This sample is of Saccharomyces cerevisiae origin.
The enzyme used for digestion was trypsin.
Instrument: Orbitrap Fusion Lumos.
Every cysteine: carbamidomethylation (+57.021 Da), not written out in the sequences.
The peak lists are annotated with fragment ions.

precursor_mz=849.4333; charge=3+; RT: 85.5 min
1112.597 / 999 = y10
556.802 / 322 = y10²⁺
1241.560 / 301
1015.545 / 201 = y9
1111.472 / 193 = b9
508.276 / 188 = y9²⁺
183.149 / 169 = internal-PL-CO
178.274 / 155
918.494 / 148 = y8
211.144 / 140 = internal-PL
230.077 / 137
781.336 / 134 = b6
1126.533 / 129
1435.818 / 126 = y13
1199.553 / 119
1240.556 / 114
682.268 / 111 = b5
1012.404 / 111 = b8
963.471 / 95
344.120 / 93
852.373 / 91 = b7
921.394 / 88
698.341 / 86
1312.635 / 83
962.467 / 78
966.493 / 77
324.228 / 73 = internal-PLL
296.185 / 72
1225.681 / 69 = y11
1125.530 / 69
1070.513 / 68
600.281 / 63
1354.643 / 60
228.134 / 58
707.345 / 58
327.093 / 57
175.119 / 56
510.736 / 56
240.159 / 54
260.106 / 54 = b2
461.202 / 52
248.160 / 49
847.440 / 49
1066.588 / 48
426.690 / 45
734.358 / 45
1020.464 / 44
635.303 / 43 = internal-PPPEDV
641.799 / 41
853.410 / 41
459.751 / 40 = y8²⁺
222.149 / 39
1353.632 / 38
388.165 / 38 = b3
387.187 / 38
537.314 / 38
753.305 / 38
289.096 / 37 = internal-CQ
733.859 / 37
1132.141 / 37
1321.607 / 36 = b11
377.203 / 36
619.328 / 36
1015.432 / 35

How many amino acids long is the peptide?
Residues: 22.

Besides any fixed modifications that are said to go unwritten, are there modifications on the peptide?
No, none to report.

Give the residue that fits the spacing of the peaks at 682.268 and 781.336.
Subtraction gives 99.068, which matches the residue mass of valine (V) (99.068).

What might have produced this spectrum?
#1 VCQYMVACVPLLPPPEDVAFLK	secure, 99%

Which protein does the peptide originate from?
26S proteasome regulatory subunit RPN1 (RPN1, P38764), residues 245 to 266.

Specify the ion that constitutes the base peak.
The peak at m/z 1112.597 is assigned to y10, which represents the last 10 residues (PPPEDVAFLK), charge 1+.

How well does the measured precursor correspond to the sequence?
The m/z calculates to 849.4334, so the error is -0.1 ppm.

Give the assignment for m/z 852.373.
mz=852.373; ion=b7; description=the first 7 residues (VCQYMVA), charge 1+